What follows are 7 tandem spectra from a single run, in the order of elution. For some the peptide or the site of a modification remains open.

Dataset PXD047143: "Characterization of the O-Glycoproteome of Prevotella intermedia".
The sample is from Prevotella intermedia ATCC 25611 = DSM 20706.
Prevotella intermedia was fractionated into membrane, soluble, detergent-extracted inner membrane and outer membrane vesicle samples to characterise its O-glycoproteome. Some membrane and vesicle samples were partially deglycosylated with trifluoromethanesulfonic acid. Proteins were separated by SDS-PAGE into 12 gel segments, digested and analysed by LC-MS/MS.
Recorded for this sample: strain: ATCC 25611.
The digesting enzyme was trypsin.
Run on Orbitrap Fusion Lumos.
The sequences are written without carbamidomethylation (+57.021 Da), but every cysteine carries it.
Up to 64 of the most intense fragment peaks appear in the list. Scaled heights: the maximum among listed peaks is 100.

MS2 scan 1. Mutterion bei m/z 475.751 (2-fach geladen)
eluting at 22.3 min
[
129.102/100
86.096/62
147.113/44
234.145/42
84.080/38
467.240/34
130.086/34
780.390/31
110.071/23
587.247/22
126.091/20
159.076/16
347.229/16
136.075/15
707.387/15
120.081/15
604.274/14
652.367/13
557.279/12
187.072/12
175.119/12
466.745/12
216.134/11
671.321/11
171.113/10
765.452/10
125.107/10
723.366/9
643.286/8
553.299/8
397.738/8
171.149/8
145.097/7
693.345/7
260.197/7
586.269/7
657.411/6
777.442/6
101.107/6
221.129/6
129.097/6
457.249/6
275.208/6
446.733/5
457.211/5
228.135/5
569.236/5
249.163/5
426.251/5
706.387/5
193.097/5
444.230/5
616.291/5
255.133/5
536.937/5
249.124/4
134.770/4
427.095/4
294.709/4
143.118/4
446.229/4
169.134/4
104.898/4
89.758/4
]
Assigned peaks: y1-H2O at 129.102 | imm L/I at 86.096 | y1 at 147.113 | y2 at 234.145 | imm K-NH3 at 84.080 | precursor-NH3++ at 467.240 | y1-NH3 at 130.086 | y7 at 780.390 | b5-NH3 at 587.247 | y3 at 347.229 | imm F at 120.081 | b5 at 604.274 | precursor-H2O++ at 466.745 | y2-H2O at 216.134 | b1 at 171.113 | y6 at 723.366 | imm K at 101.107 | b2 at 228.135 | a1 at 143.118
Top hit: [Acetyl]-KGFNDISK
Est. probability: 90%
Other contenders: n/a
Monoisotopic mass: 949.4869 Da; Bond coverage: 5 of 7; Stretches of unproven order: F3-D5

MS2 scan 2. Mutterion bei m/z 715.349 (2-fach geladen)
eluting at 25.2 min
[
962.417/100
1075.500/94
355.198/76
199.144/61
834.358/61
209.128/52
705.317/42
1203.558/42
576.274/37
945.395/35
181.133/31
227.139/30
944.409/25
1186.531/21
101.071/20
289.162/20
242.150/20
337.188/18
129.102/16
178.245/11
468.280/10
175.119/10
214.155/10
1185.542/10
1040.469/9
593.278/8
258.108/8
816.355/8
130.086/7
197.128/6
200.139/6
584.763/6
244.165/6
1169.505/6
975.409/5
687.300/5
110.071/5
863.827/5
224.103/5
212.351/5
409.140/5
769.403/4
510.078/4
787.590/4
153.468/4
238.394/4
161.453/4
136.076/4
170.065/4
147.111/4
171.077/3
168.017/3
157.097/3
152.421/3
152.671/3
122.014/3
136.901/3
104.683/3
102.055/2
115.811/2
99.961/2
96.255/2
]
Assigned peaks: y8 at 962.417 | y9 at 1075.500 | b3 at 355.198 | a2 at 199.144 | y7 at 834.358 | b2-H2O at 209.128 | y6 at 705.317 | y10 at 1203.558 | y5 at 576.274 | y8-NH3 at 945.395 | b2 at 227.139 | y8-H2O at 944.409 | y10-NH3 at 1186.531 | imm Q at 101.071 | y2 at 289.162 | int. LQ at 242.150 | b3-H2O at 337.188 | b4 at 468.280 | y1 at 175.119 | int. LQ-CO at 214.155 | y10-H2O at 1185.542 | y10-H2O++ at 593.278 | int. QE at 258.108 | y7-H2O at 816.355 | y6-H2O at 687.300 | imm E at 102.055
Top hit: [Acetyl]-ALQIQEEGTENR
Est. probability: 70%
Other contenders: other (30%)

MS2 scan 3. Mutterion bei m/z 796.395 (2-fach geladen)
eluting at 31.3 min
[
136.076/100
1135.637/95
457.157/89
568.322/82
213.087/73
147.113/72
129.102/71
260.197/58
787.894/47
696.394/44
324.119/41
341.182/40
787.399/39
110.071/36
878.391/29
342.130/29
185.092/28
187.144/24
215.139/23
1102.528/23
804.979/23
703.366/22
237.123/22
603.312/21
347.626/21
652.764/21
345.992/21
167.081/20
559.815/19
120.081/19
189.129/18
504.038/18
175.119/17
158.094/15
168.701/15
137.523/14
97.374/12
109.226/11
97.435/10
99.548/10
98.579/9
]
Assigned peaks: imm Y at 136.076 | y10 at 1135.637 | b4 at 457.157 | y10++ at 568.322 | b2 at 213.087 | y1 at 147.113 | y1-H2O at 129.102 | y2 at 260.197 | precursor-H2O++ isotope at 787.894 | y6 at 696.394 | b3-H2O at 324.119 | int. PDK at 341.182 | precursor-H2O++ at 787.399 | b8-H2O at 878.391 | b3 at 342.130 | a2 at 185.092 | int. TL-CO at 187.144 | int. TL at 215.139 | int. PDKVY at 603.312
Top hit: [Delta:H(2)C(2)]-EGEDPDKVYATTLK
Est. probability: 40%
Other contenders: other (60%)

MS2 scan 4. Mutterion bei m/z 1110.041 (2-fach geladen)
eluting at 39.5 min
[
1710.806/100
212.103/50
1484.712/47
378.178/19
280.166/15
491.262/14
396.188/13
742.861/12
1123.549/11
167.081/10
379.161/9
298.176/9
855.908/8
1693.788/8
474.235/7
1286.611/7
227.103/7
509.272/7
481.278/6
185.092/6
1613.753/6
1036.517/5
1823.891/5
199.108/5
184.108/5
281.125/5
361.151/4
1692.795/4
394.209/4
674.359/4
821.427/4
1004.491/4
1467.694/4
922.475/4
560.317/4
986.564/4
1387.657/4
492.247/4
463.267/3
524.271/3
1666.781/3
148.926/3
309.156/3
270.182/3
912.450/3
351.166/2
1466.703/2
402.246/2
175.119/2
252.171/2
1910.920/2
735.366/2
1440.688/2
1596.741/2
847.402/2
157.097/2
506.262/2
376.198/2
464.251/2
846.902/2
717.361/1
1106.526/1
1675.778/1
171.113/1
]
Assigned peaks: y16 at 1710.806 | b2 at 212.103 | y14 at 1484.712 | b4-H2O at 378.178 | int. PSL-H2O at 280.166 | b5-H2O at 491.262 | b4 at 396.188 | y14++ at 742.861 | y11 at 1123.549 | int. PS-H2O at 167.081 | b4-NH3 at 379.161 | int. PSL at 298.176 | y16++ at 855.908 | y16-NH3 at 1693.788 | y12 at 1286.611 | int. PE at 227.103 | b5 at 509.272 | a5 at 481.278 | int. PS at 185.092 | y15 at 1613.753 | y10 at 1036.517 | y17 at 1823.891 | int. PT at 199.108 | a2 at 184.108 | y16-H2O at 1692.795 | y7 at 674.359 | y8 at 821.427 | y19++ at 1004.491 | y14-NH3 at 1467.694 | y9 at 922.475 | y6 at 560.317 | y13 at 1387.657 | b5-NH3 at 492.247 | int. PSLPE at 524.271 | b3 at 309.156 | y17++ at 912.450 | y14-H2O at 1466.703 | y4 at 402.246 | y1 at 175.119 | y18 at 1910.920 | b7 at 735.366 | y15-NH3 at 1596.741 | y16-NH3++ at 847.402 | int. PS-CO at 157.097 | y16-H2O++ at 846.902 | b7-H2O at 717.361 | y11-NH3 at 1106.526 | int. GI at 171.113
Top hit: PNPSLPEPTYSNTFNGTGGIR
Est. probability: 99%
Other contenders: n/a
Monoisotopic mass: 2218.0655 Da; Bond coverage: 16 of 20; Stretches of unproven order: P1-N2, G16-T17, G18-I20

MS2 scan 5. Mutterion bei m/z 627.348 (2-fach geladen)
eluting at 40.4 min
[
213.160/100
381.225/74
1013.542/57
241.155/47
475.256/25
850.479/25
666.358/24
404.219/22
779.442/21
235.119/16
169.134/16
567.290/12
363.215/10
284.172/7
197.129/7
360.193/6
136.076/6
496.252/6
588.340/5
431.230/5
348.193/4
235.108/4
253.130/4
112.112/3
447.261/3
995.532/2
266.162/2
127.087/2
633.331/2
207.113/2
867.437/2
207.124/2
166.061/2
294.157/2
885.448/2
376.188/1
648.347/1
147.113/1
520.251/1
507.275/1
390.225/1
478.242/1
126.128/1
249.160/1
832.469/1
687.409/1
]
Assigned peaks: a2 at 213.160 | y3 at 381.225 | y9 at 1013.542 | b2 at 241.155 | b4 at 475.256 | y8 at 850.479 | y6 at 666.358 | b3 at 404.219 | y7 at 779.442 | int. PH at 235.119 | y5 at 567.290 | y3-H2O at 363.215 | y2 at 284.172 | imm Y at 136.076 | y4 at 496.252 | b5 at 588.340 | int. IYA at 348.193 | int. YA at 235.108 | a4 at 447.261 | y9-H2O at 995.532 | y2-H2O at 266.162 | int. YA-CO at 207.113 | int. PH-CO at 207.124 | y6-H2O at 648.347 | y1 at 147.113 | y9++ at 507.275 | y7++ at 390.225 | y4-H2O at 478.242 | y8-H2O at 832.469 | b6 at 687.409
Top hit: [Delta:H(2)C(2)]-TIYAIVADPHK
Est. probability: 85%
Other contenders: other (15%)
Monoisotopic mass: 1252.6816 Da; Bond coverage: 9 of 10; Stretches of unproven order: T1-I2

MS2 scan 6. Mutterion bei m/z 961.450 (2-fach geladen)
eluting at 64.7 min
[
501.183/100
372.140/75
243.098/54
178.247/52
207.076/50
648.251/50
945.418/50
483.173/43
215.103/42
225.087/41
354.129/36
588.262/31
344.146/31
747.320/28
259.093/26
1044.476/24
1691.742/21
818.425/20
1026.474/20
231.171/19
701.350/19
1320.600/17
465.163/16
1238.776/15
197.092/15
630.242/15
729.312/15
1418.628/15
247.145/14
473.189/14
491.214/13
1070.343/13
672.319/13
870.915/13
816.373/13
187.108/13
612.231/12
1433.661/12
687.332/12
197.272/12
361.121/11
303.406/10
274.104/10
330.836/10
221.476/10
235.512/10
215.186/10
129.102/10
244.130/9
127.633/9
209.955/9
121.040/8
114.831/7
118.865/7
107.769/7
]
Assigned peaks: b4 at 501.183 | b3 at 372.140 | b2 at 243.098 | b5 at 648.251 | b4-H2O at 483.173 | a2 at 215.103 | b2-H2O at 225.087 | b3-H2O at 354.129 | a3 at 344.146 | b6 at 747.320 | int. EE at 259.093 | b15 at 1691.742 | y8 at 818.425 | y2 at 231.171 | b5-H2O at 630.242 | b6-H2O at 729.312 | b12 at 1418.628 | int. FV at 247.145 | a4 at 473.189 | int. FVED at 491.214 | y7-H2O at 672.319 | int. ASD at 274.104 | int. KD at 244.130
Top hit: [Acetyl]-EAEEFVEDIKDAASDVL
Est. probability: 85%
Other contenders: other (15%)
Monoisotopic mass: 1920.8840 Da; Bond coverage: 8 of 16; From protein: YtxH domain-containing protein (CLI71_02475, A0A0H5B1C9); Stretches of unproven order: E1-A2, E7-I9, K10-A12, A13-D15, V16-L17

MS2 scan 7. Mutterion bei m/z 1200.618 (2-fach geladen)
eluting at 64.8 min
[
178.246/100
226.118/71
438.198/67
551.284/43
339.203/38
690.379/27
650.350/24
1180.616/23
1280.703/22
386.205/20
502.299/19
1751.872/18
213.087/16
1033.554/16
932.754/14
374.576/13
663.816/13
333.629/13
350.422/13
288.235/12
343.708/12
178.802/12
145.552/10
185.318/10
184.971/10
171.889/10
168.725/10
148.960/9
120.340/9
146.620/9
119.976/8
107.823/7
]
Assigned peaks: b4 at 438.198 | b5 at 551.284 | int. PQL at 339.203 | y6 at 690.379 | b6 at 650.350 | y10 at 1180.616 | y3-NH3 at 386.205 | y4 at 502.299 | b2 at 213.087 | y9 at 1033.554
Top hit: [Delta:H(2)C(2)]-ADPQLVEDNLVFTLESTVQQK
Est. probability: 40%
Other contenders: other (60%)